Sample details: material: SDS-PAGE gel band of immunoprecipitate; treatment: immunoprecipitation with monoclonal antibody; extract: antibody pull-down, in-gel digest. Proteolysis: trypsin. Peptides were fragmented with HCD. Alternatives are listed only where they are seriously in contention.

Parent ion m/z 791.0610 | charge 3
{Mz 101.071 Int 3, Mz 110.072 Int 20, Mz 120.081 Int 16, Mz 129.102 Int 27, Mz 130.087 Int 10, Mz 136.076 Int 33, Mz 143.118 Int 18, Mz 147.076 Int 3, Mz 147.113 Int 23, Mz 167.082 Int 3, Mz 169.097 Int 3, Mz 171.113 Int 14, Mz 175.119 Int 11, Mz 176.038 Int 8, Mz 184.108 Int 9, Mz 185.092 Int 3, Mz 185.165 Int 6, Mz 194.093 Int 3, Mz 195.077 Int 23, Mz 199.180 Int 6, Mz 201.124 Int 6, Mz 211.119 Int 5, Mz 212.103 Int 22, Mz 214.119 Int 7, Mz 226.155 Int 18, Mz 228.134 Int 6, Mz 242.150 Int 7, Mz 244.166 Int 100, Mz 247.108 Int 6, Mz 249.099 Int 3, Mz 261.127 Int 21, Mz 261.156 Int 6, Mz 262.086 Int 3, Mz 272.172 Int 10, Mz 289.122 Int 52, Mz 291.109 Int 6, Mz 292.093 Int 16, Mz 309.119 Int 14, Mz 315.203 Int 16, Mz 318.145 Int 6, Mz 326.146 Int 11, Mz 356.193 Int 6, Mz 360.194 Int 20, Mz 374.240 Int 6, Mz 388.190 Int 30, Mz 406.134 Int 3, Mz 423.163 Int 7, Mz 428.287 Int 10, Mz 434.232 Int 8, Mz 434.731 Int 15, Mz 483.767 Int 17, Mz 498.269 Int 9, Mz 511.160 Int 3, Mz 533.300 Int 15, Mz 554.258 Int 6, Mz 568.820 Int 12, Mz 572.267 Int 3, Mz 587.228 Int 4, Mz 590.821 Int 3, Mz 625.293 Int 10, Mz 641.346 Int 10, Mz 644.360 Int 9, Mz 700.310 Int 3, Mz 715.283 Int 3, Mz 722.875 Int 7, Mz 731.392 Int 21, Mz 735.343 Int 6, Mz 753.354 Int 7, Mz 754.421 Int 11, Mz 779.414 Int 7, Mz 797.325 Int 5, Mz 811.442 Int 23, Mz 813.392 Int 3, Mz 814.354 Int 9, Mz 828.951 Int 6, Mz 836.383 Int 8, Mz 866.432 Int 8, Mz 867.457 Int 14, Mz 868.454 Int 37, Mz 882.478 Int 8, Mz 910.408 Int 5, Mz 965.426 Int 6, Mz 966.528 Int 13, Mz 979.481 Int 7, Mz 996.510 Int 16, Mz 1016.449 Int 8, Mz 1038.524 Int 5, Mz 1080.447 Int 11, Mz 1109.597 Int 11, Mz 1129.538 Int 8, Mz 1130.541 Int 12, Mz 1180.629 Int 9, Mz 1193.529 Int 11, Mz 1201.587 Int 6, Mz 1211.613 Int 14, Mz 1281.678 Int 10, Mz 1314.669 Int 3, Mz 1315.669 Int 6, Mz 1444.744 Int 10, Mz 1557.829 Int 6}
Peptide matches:
1. NPNNM(+15.99)QVLYTALQHSSELAPK - near certain
Chemical formula: C102H163N29O34S | Error: -1.1 ppm | Explained intensity: 50% | Backbone bonds with an ion: 17 of 20 | Neutral mass: 2370.161 Da | Order taken from the database: N1-P2, N4-M5, S16-E17
Ion assignments: y1+ at 147.113, y2+ at 244.166, y3+ at 315.203, y4+ at 428.287, y6+ at 644.360, y7+ at 731.392, y8+ at 868.454, y8++ at 434.731, y9+ at 996.510, y10+ at 1109.597, y11+ at 1180.629, y11++ at 590.821, y12+ at 1281.678, y12++ at 641.346, y13+ at 1444.744, y13++ at 722.875, y14+ at 1557.829, y14++ at 779.414, y15++ at 828.951, b2+ at 212.103, b3+ at 326.146, b5+ at 587.228, b6+ at 715.283, b7+ at 814.354, y1-H2O+ at 129.102, y1-NH3+ at 130.087, y2-H2O+ at 226.155, y9-NH3+ at 979.481, b2-H2O+ at 194.093, b2-NH3+ at 195.077, b3-NH3+ at 309.119, b4-NH3+ at 423.163, b7-NH3+ at 797.325, b8-NH3+ at 910.408, a2+ at 184.108, AP internal at 169.097, QV internal at 228.134, LQ internal at 242.150, NM(+15.99) internal at 262.086, PNNM(+15.99)QV internal at 700.310, immonium Q at 101.071, immonium H at 110.072, immonium Y at 136.076